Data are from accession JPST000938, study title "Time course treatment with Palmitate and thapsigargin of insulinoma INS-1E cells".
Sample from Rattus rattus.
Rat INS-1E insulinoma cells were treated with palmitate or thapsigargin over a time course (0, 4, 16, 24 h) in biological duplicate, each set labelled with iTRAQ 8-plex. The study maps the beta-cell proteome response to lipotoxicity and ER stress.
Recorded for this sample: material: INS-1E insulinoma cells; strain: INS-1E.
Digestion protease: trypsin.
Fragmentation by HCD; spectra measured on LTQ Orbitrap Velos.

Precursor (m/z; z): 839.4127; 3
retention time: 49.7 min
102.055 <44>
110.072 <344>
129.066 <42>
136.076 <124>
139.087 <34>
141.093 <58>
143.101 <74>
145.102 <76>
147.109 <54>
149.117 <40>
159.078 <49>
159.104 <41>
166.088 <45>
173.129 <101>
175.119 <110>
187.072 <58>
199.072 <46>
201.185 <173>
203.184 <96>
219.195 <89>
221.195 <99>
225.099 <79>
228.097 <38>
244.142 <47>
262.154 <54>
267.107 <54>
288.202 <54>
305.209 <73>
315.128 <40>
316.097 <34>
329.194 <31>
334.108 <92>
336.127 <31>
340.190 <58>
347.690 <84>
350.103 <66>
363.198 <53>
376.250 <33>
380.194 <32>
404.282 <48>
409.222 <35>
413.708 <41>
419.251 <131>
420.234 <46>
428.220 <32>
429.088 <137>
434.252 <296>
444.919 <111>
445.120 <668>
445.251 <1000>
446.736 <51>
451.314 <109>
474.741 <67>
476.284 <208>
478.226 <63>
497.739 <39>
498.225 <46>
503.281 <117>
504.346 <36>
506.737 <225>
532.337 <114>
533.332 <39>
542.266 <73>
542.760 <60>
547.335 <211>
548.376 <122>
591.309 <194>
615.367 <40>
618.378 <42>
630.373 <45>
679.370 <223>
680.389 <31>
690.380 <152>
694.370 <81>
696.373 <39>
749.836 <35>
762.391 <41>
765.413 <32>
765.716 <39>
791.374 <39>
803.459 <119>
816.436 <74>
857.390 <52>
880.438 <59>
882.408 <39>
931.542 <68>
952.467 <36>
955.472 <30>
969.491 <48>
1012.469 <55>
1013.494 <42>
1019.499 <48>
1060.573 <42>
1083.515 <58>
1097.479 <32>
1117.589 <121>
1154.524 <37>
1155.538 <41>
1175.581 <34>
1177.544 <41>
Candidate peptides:
#1 (+304.21)-NLM(+15.99)M(+15.99)EGAASSAGEQLVDLTSR (confidence 0.99)
Modified residues: an iTRAQ 8-plex tag on the N-terminus, oxidation on M3 and oxidation on M4 | Chemical formula: C95[13C]7H174N29[15N]O39S2 | Intensity explained: 25% | Neutral mass: 2515.216 Da
Peak annotations: imm(E) = 102.055, y1 = 175.119, y2-H2O = 244.142, y2 = 262.154, intact tag = 305.209, internal GEQ = 315.128, internal M(+15.99)EG-H2O = 316.097, internal M(+15.99)EG = 334.108, y3 = 363.198, b1 = 419.251, internal GEQL = 428.220, y4 = 476.284, a2 = 504.346, b2 = 532.337, b2 13C = 533.332, y5 = 591.309, b3 = 679.370, y6 = 690.380, y7 = 803.459, y8 = 931.542, b5 = 955.472, b6 = 1012.469, y9 = 1060.573, b7 = 1083.515, y10 = 1117.589, b8 = 1154.524, b8 13C = 1155.538